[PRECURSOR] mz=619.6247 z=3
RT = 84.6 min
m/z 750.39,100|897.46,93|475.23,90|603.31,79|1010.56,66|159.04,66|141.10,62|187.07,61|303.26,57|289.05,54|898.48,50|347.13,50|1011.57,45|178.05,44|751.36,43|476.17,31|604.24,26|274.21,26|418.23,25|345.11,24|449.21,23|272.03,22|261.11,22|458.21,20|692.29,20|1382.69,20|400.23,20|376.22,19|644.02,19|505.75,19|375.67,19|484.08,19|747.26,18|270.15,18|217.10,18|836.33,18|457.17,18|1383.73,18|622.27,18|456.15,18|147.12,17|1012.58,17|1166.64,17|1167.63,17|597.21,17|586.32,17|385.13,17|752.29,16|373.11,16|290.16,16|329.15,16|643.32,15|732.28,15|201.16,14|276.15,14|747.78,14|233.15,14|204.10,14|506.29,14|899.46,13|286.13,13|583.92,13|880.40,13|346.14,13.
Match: GEC(cam)QSEGVLFFQGN(deam)RK
Match confidence: 98%
Modified residues: carbamidomethylation on C3 and deamidation on N14
Formula: C79H121N23O27S
Calculated mass: 1855.8523 Da
Matched intensity: 63%
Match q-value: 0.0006
Precursor neutral mass: 1855.852 Da
Fragment assignments: 750.39 (y6) | 897.46 (y7) | 475.23 (y4) | 603.31 (y5) | 1010.56 (y8) | 159.04 (a2) | 187.07 (b2) | 303.26 (y2) | 898.48 (y7 13C) | 347.13 (b3) | 1011.57 (y8 13C) | 751.36 (y6 13C) | 476.17 (y4 13C) | 604.24 (y5 13C) | 418.23 (y3) | 449.21 (y7 2+) | 458.21 (y4-NH3 or b4-NH3) | 692.29 (b12 2+ or y12 2+) | 1382.69 (y12 or b12) | 400.23 (y3-H2O) | 505.75 (y8 2+) | 375.67 (y6 2+) | 836.33 (y14 2+) | 457.17 (b4-H2O or y4-H2O) | 147.12 (y1) | 1166.64 (y10) | 586.32 (y5-NH3) | 329.15 (b3-H2O) | 583.92 (y10 2+) | 880.40 (y7-NH3)

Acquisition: The sample was obtained from Mus musculus. The proteins underwent trypsin digestion. Expect fragment mass errors of up to 0.5 m/z.